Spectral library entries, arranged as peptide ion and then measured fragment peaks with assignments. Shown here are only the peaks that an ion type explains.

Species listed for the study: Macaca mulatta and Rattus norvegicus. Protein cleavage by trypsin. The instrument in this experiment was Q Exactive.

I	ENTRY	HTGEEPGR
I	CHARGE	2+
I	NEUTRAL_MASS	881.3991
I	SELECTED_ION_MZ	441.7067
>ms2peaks
    70.066	310 = Imm-P
    74.060	50 = Imm-T
    84.045	51 = Imm-E-H2O
    102.055	36 = Imm-E
    110.071	999 = Imm-H
    112.087	59 = Imm-R-NH3
    129.112	16 = Imm-R
    158.093	26 = y1-NH3
    175.119	130 = y1
    211.118	45 = a2
    239.113	142 = b2
    312.166	91 = y3-NH3
    329.192	209 = y3
    432.700	338 = precursor-H2O(2+)
    458.232	51 = y4
    536.212	17 = b5-H2O
    644.297	206 = y6
    745.344	206 = y7
Chance of being right: 99%

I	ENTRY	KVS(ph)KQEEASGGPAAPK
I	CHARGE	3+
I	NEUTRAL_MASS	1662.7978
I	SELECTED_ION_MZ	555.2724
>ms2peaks
    129.102	999 = y1-H2O
    130.086	143 = y1-NH3
    147.112	263 = y1
    226.118	197 = int(GPA)
    226.154	125 = y2-H2O
    228.170	126 = b2
    240.134	40 = int(PAA)
    244.165	463 = y2
    297.156	79 = int(GPAA)
    315.202	103 = y3
    406.221	72 = b7-H3PO4(2+)
    441.734	47 = b8-H3PO4(2+)
    483.291	89 = y5
    597.332	214 = y7
    626.320	83 = b13-H3PO4(2+)
    661.830	43 = b14-H3PO4(2+)
    684.369	271 = y8
    755.408	146 = y9
Chance of being right: 99%

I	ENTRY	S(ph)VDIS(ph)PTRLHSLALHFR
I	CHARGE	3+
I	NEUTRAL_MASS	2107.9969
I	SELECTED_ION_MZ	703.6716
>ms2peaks
    169.096	308 = b2-H3PO4
    171.113	77 = int(PT-CO)
    173.128	132 = int(SL-CO)
    175.118	382 = y1
    199.106	138 = int(PT)
    201.121	126 = int(SL)
    229.117	71 = int(DI)
    239.076	78 = a2
    267.072	77 = b2
    284.122	999 = b3-H3PO4
    322.185	104 = y2
    382.099	80 = b3
    422.239	99 = y7(2+)
    459.245	121 = y3
    572.328	316 = y4
    626.344	85 = y5-NH3
    643.364	492 = y5
    724.411	879 = y12(2+)
    756.442	414 = y6
    758.924	559 = y13-H3PO4(2+)
    759.425	584 = y13-H3PO4(2+)+i
    815.465	932 = y14-H3PO4(2+)
    843.475	825 = y7
    872.977	801 = y15-H3PO4(2+)
    922.501	91 = y16-H3PO4(2+)
Chance of being right: 99%

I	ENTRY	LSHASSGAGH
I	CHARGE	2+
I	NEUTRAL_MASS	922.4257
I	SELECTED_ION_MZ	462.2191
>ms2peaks
    86.097	437 = Imm-L/I
    110.071	999 = Imm-H
    156.076	713 = y1
    173.128	42 = a2
    195.088	34 = y2-H2O
    213.098	264 = y2
    284.134	48 = y3
    296.134	49 = int(SHA)
    320.171	185 = b3-H2O
    338.181	195 = b3
    362.161	500 = y8(2+)
    405.679	107 = y9(2+)
    409.219	52 = b4
    453.211	58 = precursor-H2O(2+)
    496.249	39 = b5
    515.219	325 = y6
    568.244	127 = y7-H2O
    586.258	397 = y7
Chance of being right: 99%